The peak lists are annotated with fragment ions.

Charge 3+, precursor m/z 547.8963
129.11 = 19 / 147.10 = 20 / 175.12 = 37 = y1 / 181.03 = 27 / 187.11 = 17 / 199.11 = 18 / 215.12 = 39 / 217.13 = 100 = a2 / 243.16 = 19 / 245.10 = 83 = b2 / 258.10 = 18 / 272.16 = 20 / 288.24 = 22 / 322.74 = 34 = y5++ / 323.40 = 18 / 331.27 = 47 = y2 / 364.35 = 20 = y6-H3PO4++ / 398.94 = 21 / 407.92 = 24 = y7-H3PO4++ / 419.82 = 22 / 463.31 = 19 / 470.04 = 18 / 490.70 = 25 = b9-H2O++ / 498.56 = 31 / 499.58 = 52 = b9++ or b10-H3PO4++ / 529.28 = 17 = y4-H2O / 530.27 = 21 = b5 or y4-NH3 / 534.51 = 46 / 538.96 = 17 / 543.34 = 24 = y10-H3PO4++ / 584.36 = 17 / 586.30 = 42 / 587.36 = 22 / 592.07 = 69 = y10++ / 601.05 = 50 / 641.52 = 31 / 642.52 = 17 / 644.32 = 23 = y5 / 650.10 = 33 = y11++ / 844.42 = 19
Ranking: {"DEVDAAEST[Phospho]PTDRR": "85%", "DEVDAAES[Phospho]TPTDRR": "10%"}
Molecular formula: C61H101N20O31P | Share of listed intensity explained: 50% | Bond coverage: 6 of 13 | Source protein: Band 4.1-like protein 3 (Epb41l3, Q9WV92) | Protein positions: 717-730 | Protein's organism: Mus musculus | Observed mass: 1640.667 Da | Order not shown by the fragments: D1-E2, A5-T9, P10-D12

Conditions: Sampled organism(s): Mus musculus. Spectrometer: Orbitrap Fusion Lumos. Low-resolution MS/MS; allow 0.5 m/z on fragment masses.